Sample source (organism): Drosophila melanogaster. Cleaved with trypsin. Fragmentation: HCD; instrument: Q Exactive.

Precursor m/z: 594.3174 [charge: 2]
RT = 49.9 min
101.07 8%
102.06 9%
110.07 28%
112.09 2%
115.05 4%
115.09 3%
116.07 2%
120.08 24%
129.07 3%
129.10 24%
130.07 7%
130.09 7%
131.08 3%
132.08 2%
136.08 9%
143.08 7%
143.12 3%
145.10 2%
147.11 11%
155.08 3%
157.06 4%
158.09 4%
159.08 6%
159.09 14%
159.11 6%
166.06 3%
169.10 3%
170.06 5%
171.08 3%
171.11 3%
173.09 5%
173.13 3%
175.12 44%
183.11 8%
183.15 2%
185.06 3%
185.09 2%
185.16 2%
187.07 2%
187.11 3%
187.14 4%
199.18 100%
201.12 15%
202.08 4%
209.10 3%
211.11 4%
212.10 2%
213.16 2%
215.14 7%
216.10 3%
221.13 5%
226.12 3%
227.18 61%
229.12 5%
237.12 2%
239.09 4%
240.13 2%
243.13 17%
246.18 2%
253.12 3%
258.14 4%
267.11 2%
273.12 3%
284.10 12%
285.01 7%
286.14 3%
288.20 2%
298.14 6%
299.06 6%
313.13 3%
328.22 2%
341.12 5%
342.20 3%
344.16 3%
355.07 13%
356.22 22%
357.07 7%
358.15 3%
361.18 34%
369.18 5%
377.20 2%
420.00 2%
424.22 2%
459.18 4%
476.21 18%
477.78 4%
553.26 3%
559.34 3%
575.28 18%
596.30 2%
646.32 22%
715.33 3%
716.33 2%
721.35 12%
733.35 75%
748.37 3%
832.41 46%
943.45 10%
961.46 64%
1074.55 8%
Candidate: LLEVSAVDADR [firm]
Chemical formula: C50H86N14O19
Mass error: +0.7 ppm
Matched intensity: 65%
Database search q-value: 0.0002
Protein: Pre-mRNA-splicing factor Syf2 (Syf2, Q9V5Q4)
Position in protein: 81-91
Protein's organism: Drosophila melanogaster
Assigned peaks: imm(E) 102.06, imm(R-17) 112.09, int. SA-28 131.08, int. AV-28 143.12, y1-17 158.09, int. SA 159.08, int. VS-28 159.11, int. VS-18 169.10, int. AV 171.11, y1 175.12, int. DA 187.07, int. VS 187.11, a2 199.18, int. EV-28 201.12, int. LE-28 215.14, b2 227.18, int. EV 229.12, int. VSA-18 240.13, int. LE 243.13, int. VSA 258.14, y2-17 273.12, int. AVD 286.14, a3 328.22, int. LEV 342.20, y3-17 344.16, b3 356.22, y3 361.18, y4-17 459.18, y4 476.21, y5 575.28, y6 646.32, y7-18 715.33, y7-17 716.33, y7 733.35, y8 832.41, y9-18 943.45, y9 961.46, y10 1074.55